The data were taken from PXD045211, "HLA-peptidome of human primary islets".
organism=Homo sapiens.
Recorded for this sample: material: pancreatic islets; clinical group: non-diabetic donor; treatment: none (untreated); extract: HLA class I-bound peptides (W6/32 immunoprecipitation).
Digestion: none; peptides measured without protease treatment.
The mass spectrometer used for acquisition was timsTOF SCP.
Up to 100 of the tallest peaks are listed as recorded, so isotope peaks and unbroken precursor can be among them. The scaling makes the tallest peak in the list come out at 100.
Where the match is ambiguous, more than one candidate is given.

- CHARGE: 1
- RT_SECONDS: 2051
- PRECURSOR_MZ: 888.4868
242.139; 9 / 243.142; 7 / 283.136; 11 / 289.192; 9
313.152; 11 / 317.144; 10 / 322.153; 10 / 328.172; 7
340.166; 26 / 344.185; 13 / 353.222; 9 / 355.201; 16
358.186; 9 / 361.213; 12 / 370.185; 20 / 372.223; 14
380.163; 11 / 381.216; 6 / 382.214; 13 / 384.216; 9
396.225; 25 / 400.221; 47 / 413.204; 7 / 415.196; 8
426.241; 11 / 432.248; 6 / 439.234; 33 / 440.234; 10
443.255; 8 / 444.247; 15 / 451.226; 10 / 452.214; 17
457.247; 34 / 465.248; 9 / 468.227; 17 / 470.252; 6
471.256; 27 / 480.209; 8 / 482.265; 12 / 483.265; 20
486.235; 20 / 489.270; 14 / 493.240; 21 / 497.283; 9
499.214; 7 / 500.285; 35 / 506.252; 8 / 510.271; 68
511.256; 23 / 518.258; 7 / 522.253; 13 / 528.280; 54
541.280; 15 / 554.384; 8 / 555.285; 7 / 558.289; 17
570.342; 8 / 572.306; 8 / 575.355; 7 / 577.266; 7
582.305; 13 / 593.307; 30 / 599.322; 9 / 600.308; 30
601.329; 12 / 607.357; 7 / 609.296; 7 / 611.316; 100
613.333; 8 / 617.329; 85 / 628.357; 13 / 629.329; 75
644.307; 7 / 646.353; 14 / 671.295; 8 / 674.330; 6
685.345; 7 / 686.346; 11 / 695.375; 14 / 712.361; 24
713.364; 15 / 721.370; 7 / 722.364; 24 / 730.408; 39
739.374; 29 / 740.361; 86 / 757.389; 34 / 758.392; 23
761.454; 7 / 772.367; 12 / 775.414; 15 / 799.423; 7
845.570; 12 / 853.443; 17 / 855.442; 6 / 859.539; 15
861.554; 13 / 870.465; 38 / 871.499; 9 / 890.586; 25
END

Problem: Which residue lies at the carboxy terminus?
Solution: Leucine or isoleucine, written L/I.

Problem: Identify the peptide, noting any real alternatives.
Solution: ASLQGATQL (0.99)

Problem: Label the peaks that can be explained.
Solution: [(361.213, "y3+"), (432.248, "y4+"), (489.270, "y5+"), (617.329, "y6+"), (730.408, "y7+"), (400.221, "b4+"), (457.247, "b5+"), (528.280, "b6+"), (629.329, "b7+"), (757.389, "b8+"), (471.256, "y5-H2O+"), (599.322, "y6-H2O+"), (600.308, "y6-NH3+"), (382.214, "b4-H2O+"), (439.234, "b5-H2O+"), (510.271, "b6-H2O+"), (511.256, "b6-NH3+"), (611.316, "b7-H2O+"), (739.374, "b8-H2O+"), (740.361, "b8-NH3+"), (372.223, "a4+"), (500.285, "a6+"), (601.329, "a7+"), (870.465, "precursor-H2O+"), (440.234, "b5-H2O+ iso1"), (758.392, "b8+ iso1")]

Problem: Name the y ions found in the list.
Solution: y3, y4, y5, y6 and y7.

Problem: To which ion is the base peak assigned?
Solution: The ion b7-H2O+ accounts for m/z 611.316: the first 7 residues (ASLQGAT), charge 1+ after loss of water.

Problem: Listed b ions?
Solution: b4, b5, b6, b7 and b8.

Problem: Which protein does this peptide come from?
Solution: Histone deacetylase 3 (HDAC3, O15379), residues 110 to 118.